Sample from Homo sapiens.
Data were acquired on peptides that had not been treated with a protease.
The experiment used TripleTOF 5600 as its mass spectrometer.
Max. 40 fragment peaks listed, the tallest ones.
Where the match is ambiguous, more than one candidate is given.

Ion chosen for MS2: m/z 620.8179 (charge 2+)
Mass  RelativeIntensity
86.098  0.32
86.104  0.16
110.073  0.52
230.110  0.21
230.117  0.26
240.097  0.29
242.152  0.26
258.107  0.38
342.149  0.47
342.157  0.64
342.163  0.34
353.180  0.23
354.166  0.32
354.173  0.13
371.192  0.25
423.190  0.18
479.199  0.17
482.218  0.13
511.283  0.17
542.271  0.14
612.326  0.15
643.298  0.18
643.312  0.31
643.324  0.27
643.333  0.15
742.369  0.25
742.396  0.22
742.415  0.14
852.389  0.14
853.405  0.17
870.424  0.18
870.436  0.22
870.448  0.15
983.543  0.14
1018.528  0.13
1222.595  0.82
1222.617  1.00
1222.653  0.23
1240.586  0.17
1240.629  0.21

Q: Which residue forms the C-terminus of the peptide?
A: Residue: tryptophan (W).

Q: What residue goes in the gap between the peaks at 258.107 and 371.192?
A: The residue mass of leucine or isoleucine (L/I) is 113.084, which matches the gap of 113.085.

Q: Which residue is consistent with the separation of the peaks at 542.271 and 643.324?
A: Gap 101.053: threonine (T), residue mass 101.048.

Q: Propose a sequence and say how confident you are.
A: QEIQVTSIHW (confidence 0.99)

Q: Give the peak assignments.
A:
342.157 y2
110.073 imm H
258.107 b2
86.098 imm L/I
354.166 b3-NH3
240.097 b2-H2O
643.324 y5
230.117 a2
242.152 int(IQ)
371.192 b3
353.180 b3-H2O
742.396 y6
1240.629 p
853.405 y7-NH3
870.448 y7
542.271 y4
983.543 y8
1018.528 b9-H2O
482.218 b4-NH3

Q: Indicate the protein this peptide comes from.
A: Rab-like protein 6 (RABL6, Q3YEC7), residues 76 to 85.

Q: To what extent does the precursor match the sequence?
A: By calculation the m/z is 620.8197, which means an error of -2.9 ppm.

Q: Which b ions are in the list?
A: b2 and b3.